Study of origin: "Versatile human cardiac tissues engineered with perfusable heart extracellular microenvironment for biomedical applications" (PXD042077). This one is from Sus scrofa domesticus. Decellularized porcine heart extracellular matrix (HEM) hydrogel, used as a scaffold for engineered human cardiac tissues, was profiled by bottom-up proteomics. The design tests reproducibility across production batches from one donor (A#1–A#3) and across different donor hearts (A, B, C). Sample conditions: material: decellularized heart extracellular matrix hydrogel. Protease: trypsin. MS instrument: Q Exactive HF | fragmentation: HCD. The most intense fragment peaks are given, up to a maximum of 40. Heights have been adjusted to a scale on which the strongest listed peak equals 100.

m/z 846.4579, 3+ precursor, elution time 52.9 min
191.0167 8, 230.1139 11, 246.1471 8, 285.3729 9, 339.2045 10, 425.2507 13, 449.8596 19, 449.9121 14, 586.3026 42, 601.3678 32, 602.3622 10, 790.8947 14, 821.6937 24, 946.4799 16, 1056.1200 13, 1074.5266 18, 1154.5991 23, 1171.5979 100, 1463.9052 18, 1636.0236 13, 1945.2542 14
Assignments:
| m/z | ion |
|---|---|
| 230.1139 | int GAT |
| 586.3026 | y_11++ |
| 601.3678 | y_5 |
| 946.4799 | y_8 |
| 1074.5266 | y_10 |
| 1154.5991 | b_10 |
| 1171.5979 | y_11 |
First choice: GLLWLLEEEALVPGATEDALLER
Certainty: 0.60
Other contenders: other (confidence 0.40)
Observed mass: 2536.352 Da